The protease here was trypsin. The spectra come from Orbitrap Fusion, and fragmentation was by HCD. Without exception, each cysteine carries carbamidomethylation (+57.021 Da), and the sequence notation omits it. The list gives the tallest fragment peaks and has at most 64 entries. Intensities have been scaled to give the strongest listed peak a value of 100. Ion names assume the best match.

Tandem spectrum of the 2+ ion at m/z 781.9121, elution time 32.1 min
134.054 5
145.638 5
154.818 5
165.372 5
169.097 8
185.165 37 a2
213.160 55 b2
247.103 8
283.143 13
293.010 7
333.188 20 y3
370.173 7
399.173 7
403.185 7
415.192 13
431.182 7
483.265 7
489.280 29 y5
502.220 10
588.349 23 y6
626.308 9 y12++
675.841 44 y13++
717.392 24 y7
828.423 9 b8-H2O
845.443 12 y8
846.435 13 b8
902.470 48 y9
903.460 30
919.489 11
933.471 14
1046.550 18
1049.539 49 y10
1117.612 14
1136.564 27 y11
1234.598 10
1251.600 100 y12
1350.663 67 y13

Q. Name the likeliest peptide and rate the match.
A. LVVN(deam)SFGQEVGVASR
Match probability: 0.99

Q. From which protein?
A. Penicillin-binding protein PbpB (pbpB1, A0A0D8FXR8), residues 215 to 229.

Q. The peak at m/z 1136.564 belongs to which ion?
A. The identity of the m/z 1136.564 peak is y11: the last 11 residues (SFGQEVGVASR), charge 1+.

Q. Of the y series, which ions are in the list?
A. y3, y5, y6, y7, y8, y9, y10, y11, y12 and y13.

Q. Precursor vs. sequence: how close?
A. Calculated m/z: 781.9123; error: -0.2 ppm.